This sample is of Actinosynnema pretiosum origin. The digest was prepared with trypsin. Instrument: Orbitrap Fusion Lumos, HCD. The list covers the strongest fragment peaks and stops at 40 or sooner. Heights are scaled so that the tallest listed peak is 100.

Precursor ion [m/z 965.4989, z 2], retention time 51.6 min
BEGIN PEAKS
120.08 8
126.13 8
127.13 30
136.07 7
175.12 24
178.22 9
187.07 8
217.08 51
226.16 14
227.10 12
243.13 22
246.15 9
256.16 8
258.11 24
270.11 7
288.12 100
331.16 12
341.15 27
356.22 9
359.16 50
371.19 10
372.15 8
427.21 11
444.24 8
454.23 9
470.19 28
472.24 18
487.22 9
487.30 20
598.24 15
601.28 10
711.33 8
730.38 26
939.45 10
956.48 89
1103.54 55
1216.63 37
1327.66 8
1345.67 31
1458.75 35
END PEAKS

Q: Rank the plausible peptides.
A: TDAAILELFPENEQLAR, 99%

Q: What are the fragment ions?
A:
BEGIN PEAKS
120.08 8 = immonium F
126.13 8 = unassigned
127.13 30 = unassigned
136.07 7 = unassigned
175.12 24 = y1
178.22 9 = unassigned
187.07 8 = int(DA)
217.08 51 = b2
226.16 14 = unassigned
227.10 12 = int(PE)
243.13 22 = int(LE)
246.15 9 = y2
256.16 8 = int(AAI)
258.11 24 = int(EQ)
270.11 7 = b3-18
288.12 100 = b3
331.16 12 = a4
341.15 27 = b4-18
356.22 9 = int(ILE)
359.16 50 = b4
371.19 10 = int(EQL)
372.15 8 = int(NEQ)
427.21 11 = unassigned
444.24 8 = a5
454.23 9 = b5-18
470.19 28 = int(PENE)
472.24 18 = b5
487.22 9 = unassigned
487.30 20 = y4
598.24 15 = unassigned
601.28 10 = unassigned
711.33 8 = int(PENEQL)
730.38 26 = y6
939.45 10 = y8-17
956.48 89 = y8
1103.54 55 = y9
1216.63 37 = y10
1327.66 8 = y11-18
1345.67 31 = y11
1458.75 35 = y12
END PEAKS

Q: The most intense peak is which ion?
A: That peak, m/z 288.12, is b3: the first 3 residues (TDA), charge 1+.

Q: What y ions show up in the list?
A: y1, y2, y4, y6, y8, y9, y10, y11 and y12.

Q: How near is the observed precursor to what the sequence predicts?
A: Referenced to the computed m/z of 965.4995, the error is -0.6 ppm.